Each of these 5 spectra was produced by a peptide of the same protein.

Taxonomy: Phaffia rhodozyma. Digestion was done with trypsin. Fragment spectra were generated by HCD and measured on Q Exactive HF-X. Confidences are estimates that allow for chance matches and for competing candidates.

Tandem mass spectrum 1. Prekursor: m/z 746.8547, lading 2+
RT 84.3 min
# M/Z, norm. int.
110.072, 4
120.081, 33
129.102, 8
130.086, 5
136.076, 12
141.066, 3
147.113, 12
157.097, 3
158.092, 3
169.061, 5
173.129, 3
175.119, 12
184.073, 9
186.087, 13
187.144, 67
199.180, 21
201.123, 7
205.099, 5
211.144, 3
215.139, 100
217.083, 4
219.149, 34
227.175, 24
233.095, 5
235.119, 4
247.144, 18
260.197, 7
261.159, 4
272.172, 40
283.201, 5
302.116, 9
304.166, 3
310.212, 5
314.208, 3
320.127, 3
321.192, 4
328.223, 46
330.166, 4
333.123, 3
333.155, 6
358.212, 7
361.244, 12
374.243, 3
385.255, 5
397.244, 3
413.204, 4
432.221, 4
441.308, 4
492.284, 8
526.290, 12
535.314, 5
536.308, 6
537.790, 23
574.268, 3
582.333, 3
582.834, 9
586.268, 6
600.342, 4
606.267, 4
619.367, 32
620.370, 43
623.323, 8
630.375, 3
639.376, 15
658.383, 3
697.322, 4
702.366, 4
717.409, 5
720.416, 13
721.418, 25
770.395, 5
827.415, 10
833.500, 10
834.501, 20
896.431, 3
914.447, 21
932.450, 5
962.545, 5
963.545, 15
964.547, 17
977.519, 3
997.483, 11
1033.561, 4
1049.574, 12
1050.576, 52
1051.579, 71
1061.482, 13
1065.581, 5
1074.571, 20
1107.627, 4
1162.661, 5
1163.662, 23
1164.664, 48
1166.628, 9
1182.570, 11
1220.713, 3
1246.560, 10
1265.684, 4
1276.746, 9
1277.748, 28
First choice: VFGQM[+15.9949]SGFMMTLK (confident)
Ion assignments:
mz,ion
219.149,a2
120.081,imm F
914.447,y8
247.144,b2
1061.482,y9
361.244,y3
147.113,y1
1182.570,y11-CH4SO
997.483,y9-CH4SO
1246.560,y11
827.415,y7
623.323,y5
129.102,y1-H2O
492.284,y4
260.197,y2
586.268,y10-H2O²⁺
130.086,y1-NH3
770.395,y6
697.322,y12²⁺
432.221,b4
304.166,b3
896.431,y8-H2O

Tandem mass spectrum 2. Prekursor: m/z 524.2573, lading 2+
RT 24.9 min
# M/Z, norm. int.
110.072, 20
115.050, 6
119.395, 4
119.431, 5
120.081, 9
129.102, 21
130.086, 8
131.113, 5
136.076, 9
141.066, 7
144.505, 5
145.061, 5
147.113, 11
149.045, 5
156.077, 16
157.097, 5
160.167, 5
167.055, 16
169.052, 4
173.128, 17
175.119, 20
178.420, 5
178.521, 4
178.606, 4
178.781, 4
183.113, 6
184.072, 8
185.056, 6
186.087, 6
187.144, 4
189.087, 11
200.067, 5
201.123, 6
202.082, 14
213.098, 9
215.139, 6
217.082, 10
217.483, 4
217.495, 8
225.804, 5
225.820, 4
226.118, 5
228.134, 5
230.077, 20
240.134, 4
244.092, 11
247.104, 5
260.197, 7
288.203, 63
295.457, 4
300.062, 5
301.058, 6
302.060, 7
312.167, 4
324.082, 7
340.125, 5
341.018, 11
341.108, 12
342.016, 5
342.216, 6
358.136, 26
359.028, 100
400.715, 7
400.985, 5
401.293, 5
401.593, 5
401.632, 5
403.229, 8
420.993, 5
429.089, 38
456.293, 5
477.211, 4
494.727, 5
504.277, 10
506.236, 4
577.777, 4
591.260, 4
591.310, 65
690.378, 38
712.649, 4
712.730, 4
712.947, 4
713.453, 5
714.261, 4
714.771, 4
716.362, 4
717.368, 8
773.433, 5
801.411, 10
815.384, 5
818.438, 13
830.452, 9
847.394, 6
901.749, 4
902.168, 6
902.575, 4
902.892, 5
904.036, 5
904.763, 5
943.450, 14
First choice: NDQVSTDLR (confident)
Ion assignments:
mz,ion
591.310,y5
288.203,y2
690.378,y6
358.136,b3
230.077,b2
175.119,y1
202.082,a2
818.438,y7
341.108,b3-NH3
504.277,y4
801.411,y7-NH3
403.229,y3
400.715,y7-H2O²⁺
340.125,b3-H2O

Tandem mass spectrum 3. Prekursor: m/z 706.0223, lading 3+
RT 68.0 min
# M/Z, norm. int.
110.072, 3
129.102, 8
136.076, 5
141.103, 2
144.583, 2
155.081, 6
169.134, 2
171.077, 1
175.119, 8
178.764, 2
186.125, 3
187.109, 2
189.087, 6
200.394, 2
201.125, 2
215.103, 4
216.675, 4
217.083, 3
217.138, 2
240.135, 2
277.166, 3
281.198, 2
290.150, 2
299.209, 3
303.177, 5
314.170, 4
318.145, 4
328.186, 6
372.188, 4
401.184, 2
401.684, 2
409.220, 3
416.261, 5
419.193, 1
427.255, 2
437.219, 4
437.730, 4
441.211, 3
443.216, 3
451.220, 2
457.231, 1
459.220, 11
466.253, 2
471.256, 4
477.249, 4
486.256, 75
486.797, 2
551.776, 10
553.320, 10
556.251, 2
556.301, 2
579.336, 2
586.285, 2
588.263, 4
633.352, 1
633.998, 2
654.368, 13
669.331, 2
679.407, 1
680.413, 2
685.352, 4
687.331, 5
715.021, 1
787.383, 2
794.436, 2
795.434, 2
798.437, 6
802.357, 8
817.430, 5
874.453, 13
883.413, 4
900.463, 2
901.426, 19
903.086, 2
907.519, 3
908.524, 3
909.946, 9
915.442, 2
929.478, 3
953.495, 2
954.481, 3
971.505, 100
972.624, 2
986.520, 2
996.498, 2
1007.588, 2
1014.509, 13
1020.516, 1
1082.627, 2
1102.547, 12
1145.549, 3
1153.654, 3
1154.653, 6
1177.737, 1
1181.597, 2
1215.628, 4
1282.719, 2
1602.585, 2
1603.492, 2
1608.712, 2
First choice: SEK[+114.0429]EVDVLMPGYTHLQR (confident)
Ion assignments:
mz,ion
971.505,y8
486.256,y8²⁺
901.426,b7
654.368,y5
874.453,y7
1014.509,b8
1102.547,y9
459.220,b3
553.320,y4
551.776,y9²⁺
802.357,b6
175.119,y1
189.087,a2
328.186,internal-DVL
155.081,internal-PG
687.331,b5
817.430,y6
136.076,imm Y
416.261,y3
303.177,y2
215.103,internal-VD
883.413,b7-H2O
437.730,y7²⁺
588.263,b4
318.145,internal-PGY
314.170,internal-VDV
372.188,internal-EK[+114.0429]
477.249,y8-H2O²⁺
1215.628,y10
471.256,internal-K[+114.0429]EV
954.481,y8-NH3
217.083,b2
443.216,internal-EVDV
277.166,y4²⁺
409.220,y6²⁺
1145.549,b9
110.072,imm H
441.211,b3-H2O
669.331,internal-PGYTHL
401.684,b6²⁺
986.520,a8
451.220,b7²⁺
996.498,b8-H2O
633.998,y15³⁺
556.251,internal-PGYTH
427.255,internal-VDVL
586.285,internal-K[+114.0429]EVD
953.495,y8-H2O
187.109,internal-VD-CO
419.193,internal-PGYT

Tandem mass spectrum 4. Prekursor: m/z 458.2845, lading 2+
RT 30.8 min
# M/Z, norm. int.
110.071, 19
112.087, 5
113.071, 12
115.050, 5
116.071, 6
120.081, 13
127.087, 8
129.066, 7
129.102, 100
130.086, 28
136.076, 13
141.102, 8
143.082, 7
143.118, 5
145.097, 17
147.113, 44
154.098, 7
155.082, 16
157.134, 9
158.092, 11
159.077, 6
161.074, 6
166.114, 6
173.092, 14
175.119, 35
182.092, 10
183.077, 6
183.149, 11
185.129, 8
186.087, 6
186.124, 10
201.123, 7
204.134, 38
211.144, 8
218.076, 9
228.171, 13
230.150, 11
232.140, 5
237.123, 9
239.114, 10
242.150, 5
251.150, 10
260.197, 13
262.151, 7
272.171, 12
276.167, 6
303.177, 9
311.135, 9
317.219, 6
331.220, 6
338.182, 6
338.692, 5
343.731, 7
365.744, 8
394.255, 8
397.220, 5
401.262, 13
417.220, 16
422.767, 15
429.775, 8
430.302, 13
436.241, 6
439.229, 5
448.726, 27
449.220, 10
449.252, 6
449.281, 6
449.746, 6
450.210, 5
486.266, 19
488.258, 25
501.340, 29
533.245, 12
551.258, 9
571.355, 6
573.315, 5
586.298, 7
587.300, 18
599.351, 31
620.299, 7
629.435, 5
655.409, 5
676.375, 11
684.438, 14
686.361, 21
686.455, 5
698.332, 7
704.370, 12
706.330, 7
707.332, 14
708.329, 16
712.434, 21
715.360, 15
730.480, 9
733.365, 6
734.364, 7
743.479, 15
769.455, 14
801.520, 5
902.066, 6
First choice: RLSEIIGK (probable)
Ion assignments:
mz,ion
129.102,y1-H2O
147.113,y1
204.134,y2
599.351,b5
130.086,y1-NH3
712.434,b6
486.266,b4
684.438,a6
769.455,b7
430.302,y4
186.124,y2-H2O
317.219,y3
449.281,parent-H2O²⁺
571.355,a5
112.087,imm R-NH3
Probably co-isolated: HTGPGTLSMANAGR, charge 3, m/z 457.23; its peaks: y1 175.119, y2 232.140, b2 239.114, y3 303.177, y4 417.220, b5 450.210, y5 488.258, b6 551.258, y7 706.330

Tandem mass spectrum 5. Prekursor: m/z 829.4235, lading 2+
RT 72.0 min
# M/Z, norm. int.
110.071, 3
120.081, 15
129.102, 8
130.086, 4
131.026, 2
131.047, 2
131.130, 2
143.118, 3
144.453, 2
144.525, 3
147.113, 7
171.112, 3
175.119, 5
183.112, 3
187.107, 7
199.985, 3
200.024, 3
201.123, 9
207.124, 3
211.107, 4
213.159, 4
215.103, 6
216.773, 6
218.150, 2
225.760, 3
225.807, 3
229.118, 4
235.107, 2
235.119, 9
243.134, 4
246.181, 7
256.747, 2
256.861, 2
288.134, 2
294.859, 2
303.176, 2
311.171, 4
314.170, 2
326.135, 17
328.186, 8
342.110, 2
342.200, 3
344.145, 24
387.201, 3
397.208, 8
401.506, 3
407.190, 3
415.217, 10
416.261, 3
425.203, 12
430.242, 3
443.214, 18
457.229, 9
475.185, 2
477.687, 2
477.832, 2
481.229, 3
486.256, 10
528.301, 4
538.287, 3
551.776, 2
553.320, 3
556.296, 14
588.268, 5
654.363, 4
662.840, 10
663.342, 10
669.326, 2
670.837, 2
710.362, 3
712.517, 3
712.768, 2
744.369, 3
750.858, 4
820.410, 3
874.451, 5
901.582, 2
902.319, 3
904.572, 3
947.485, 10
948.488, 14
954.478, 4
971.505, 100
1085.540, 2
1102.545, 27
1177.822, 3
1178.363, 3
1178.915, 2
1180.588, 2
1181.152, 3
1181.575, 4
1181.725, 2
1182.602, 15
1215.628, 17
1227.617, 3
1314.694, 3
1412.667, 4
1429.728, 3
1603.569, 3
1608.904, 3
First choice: EVDVLMPGYTHLQR (confident)
Ion assignments:
mz,ion
971.505,y8
1102.545,y9
344.145,b3
443.214,b4
1215.628,y10
326.135,b3-H2O
556.296,b5
425.203,b4-H2O
486.256,y8²⁺
415.217,a4
201.123,a2
328.186,internal-DVL
187.107,internal-VD-CO
215.103,internal-VD
874.451,y7
175.119,y1
528.301,a5
211.107,b2-H2O
654.363,y5
229.118,b2
954.478,y8-NH3
213.159,internal-VL
110.071,imm H
820.410,parent-H2O²⁺
416.261,y3
1429.728,y12
553.320,y4
1314.694,y11
538.287,b5-H2O
551.776,y9²⁺
669.326,b6-H2O
303.176,y2
314.170,internal-VDV

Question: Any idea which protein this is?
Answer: Argininosuccinate lyase (A0A0F7SMB7).

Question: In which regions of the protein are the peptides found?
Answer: RLSEIIGK (96-103), NDQVSTDLR (116-124), SEKEVDVLMPGYTHLQR (149-165), EVDVLMPGYTHLQR (152-165), VFGQMSGFMMTLK (305-317).

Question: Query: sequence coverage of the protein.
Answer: The sequence coverage is 47 of 464 residues, equal to 10%.